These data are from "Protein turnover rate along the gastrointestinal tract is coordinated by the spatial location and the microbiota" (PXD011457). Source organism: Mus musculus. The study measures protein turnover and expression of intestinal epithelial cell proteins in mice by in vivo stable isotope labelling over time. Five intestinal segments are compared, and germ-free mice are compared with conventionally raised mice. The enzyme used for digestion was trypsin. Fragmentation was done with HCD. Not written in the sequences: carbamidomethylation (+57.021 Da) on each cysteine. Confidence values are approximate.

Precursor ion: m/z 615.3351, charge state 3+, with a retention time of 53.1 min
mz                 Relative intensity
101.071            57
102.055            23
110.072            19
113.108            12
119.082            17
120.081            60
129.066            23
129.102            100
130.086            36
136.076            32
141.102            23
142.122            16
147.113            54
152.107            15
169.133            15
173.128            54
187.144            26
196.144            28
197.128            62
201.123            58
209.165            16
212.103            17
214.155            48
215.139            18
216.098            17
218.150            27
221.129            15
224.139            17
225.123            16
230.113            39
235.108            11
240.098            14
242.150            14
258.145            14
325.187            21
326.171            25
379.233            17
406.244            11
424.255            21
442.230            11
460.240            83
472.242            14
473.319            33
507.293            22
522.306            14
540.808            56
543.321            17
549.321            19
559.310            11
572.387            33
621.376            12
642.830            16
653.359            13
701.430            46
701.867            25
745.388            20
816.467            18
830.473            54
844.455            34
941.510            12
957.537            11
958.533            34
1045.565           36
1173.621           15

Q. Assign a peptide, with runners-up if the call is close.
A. QLTVTQQSQEEVARVK
Certainty: 99%

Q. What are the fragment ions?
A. 101.071 = a1 | 102.055 = Imm-E | 129.102 = y1-18 | 130.086 = y1-17 | 147.113 = y1 | 214.155 = a2 | 224.139 = b2-18 | 225.123 = b2-17 | 242.150 = b2 | 325.187 = b3-18 | 326.171 = b3-17 | 424.255 = b4-18 | 473.319 = y4 | 572.387 = y5 | 642.830 = y11-17^2 | 653.359 = b6-18 | 701.430 = y6 | 701.867 = y12^2 | 830.473 = y7 | 941.510 = y8-17 | 958.533 = y8 | 1045.565 = y9 | 1173.621 = y10

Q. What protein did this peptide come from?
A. Huntingtin-interacting protein 1-related protein (Hip1r, Q9JKY5), residues 474 to 489.